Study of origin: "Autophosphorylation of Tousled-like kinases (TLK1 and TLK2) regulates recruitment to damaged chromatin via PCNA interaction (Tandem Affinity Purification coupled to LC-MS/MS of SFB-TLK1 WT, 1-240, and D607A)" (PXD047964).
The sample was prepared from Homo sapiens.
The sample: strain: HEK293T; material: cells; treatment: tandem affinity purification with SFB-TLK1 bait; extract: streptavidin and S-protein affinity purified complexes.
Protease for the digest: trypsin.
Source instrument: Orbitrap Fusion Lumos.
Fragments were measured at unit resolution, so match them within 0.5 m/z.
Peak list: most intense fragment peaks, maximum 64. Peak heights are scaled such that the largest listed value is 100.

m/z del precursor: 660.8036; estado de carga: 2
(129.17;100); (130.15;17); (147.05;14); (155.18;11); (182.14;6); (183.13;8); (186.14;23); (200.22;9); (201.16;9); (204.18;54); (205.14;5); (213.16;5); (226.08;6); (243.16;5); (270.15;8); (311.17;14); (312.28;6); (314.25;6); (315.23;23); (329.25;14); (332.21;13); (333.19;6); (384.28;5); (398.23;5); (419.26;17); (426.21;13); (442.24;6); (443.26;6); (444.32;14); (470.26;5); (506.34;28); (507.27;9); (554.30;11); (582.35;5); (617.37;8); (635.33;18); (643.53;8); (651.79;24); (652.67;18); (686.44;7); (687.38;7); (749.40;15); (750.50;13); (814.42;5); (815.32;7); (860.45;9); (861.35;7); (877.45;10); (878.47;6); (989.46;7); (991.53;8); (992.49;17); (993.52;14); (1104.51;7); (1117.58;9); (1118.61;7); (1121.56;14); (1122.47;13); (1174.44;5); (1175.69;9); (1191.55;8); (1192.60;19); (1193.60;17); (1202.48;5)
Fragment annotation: y_1 147.05, y_2 204.18, y_3 332.21, y_4 419.26, y_5 506.34, y_6 635.33, y_9 992.49, y_10 1121.56, y_11 1192.60, b_2 200.22, b_3 329.25, b_4 443.26, b_6 686.44, b_7 815.32, b_9 989.46, b_10 1117.58, y_1-H2O 129.17, y_2-H2O 186.14, y_3-H2O 314.25, y_3-NH3 315.23, y_6-H2O 617.37, y_8-H2O 860.45, y_10-NH3 1104.51, b_2-H2O 182.14, b_2-NH3 183.13, b_3-H2O 311.17, b_4-NH3 426.21, b_5-NH3 554.30, precursor-H2O^2 651.79, y_5+i 507.27, y_9+i 993.52, b_10+i 1118.61, y_10+i 1122.47, y_11+i 1193.60
First choice: KAENQN(deam)ESSQGK (highly likely) or KAEN(deam)QNESSQGK (less likely)
The site of the modification is ambiguous.
Molecular formula: C51H85N17O24 | Calculated monoisotopic mass: 1319.5953 Da | Mass error: -2.0 ppm | Cleavages seen: 10 of 11 | Protein's organism: Homo sapiens | Neutral mass: 1319.593 Da | Order taken from the database: Q5-N6